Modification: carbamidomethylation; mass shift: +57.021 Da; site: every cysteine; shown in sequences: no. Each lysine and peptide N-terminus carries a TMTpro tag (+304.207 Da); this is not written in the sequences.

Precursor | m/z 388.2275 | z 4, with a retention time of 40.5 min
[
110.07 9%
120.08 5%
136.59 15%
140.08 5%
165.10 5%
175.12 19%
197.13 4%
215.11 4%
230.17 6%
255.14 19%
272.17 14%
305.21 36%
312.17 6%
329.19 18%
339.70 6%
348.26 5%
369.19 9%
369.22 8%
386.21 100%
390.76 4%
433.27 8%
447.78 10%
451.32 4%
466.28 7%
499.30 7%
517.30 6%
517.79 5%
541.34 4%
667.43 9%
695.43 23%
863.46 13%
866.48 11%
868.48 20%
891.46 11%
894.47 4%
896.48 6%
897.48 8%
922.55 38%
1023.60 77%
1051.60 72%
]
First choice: RPHIGGELGGPR 85% or RPHLGGELGGPR 15%
Calculated monoisotopic mass: 1548.8809 Da
Cleavages seen: 8 of 11
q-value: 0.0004
Precursor neutral mass: 1548.881 Da
Matched peaks for the first candidate: Imm-H (110.07); y2++ (136.59); y3++ (165.10); y1 (175.12); y2-NH3 (255.14); y2 (272.17); cleaved tag (305.21); y3-NH3 (312.17); y3 (329.19); b3-NH3++ (339.70); y4-NH3 (369.19); y4 (386.21); b5++ (433.27); y5 (499.30); b7-H2O++ (517.30); b7-NH3++ (517.79); b2-NH3 (541.34); a3 (667.43); b3 (695.43); b6 (922.55); a7 (1023.60); b7 (1051.60)

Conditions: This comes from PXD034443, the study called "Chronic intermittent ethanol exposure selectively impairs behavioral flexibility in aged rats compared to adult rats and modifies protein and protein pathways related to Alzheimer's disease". The analysed material came from Rattus norvegicus. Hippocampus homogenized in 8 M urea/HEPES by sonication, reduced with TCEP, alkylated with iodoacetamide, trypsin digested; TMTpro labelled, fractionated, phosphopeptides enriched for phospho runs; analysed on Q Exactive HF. Experimental condition: material: hippocampus; time: aged (70 weeks old at start); extract: phosphopeptide enrichment; tmt mix: ethanol gavage and water gavage rats; fraction: 4. The peptides result from digestion with trypsin. The measurements were made on Q Exactive HF.